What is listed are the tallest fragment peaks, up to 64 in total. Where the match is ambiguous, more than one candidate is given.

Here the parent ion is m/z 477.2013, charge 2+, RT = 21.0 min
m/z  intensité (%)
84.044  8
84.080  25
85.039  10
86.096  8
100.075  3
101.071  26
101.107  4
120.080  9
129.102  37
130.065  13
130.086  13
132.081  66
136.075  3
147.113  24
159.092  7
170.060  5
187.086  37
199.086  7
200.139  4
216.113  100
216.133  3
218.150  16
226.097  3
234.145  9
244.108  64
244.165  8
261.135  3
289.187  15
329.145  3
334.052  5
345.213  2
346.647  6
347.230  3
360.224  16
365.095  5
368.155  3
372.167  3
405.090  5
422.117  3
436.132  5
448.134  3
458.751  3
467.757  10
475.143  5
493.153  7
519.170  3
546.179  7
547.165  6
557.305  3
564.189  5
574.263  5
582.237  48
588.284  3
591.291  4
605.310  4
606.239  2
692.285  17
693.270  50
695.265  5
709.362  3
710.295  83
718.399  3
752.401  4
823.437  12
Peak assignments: 216.113 a2, 710.295 y6, 244.108 b2, 693.270 y6-NH3, 582.237 y5, 129.102 y1-H2O, 101.071 Q immonium, 84.080 K-NH3 immonium, 147.113 y1, 360.224 y4, 218.150 y2, 289.187 y3, 130.086 y1-NH3, 84.044 Q-NH3 immonium, 159.092 W immonium, 493.153 int QC[+119.0041]AA, 436.132 int C[+119.0041]AAA, 365.095 int C[+119.0041]AA, 200.139 y2-H2O, 101.107 K immonium, 226.097 b2-H2O, 422.117 int QC[+119.0041]A, 372.167 b3
Possible sequences:
#1 GWQC[+119.0041]AAAK: fairly confident
Modifications: cysteinylation on C4
Elemental formula: C39H60N12O12S2
Precursor mass error: -1.5 ppm
Share of listed intensity explained: 64%
Cleavages seen: 6 of 7
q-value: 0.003
Precursor neutral mass: 952.388 Da
Order not fixed by the main ion series: G1-W2

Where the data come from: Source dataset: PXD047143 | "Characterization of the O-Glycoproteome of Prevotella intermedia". The sample derives from Prevotella intermedia ATCC 25611 = DSM 20706. Conditions of this sample: strain: ATCC 25611. Proteins were subjected to digestion with trypsin. Analysis was carried out on Orbitrap Fusion Lumos.